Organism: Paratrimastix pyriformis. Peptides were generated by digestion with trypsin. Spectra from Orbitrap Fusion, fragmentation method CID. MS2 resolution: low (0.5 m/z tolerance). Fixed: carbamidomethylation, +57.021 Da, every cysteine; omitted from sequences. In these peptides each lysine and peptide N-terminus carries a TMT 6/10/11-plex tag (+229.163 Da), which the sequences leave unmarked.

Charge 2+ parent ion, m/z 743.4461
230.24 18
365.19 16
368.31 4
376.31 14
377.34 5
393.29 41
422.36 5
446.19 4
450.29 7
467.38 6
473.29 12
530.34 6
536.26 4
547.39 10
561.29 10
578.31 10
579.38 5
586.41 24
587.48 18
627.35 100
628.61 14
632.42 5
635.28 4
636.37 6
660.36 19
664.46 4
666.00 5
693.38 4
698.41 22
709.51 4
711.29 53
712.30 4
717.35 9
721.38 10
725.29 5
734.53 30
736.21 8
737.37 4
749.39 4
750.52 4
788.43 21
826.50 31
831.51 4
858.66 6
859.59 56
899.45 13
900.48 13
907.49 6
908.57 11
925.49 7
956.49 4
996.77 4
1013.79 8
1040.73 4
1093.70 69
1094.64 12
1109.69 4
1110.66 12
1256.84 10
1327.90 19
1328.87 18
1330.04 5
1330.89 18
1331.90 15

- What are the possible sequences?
  YPAVGAAPGPK (99%)

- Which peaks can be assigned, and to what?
  376.31 = y1, 473.29 = y2, 530.34 = y3, 627.35 = y4, 698.41 = y5, 826.50 = y7, 925.49 = y8, 1093.70 = y10, 547.39 = y10(2+), 393.29 = b1, 561.29 = b3, 660.36 = b4, 717.35 = b5, 788.43 = b6, 859.59 = b7, 956.49 = b8, 1110.66 = b10, 908.57 = y8-NH3, 365.19 = a1, 632.42 = a4, 831.51 = a7, 734.53 = parent-H2O(2+), 1094.64 = y10 M+1

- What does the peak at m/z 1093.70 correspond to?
  m/z 1093.70 represents y10, namely the last 10 residues (PAVGAAPGPK), charge 1+.

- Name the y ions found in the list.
  y1, y2, y3, y4, y5, y7, y8 and y10.

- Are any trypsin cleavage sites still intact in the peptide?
  Missed cleavages: none.

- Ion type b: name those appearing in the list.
  b1, b3, b4, b5, b6, b7, b8 and b10.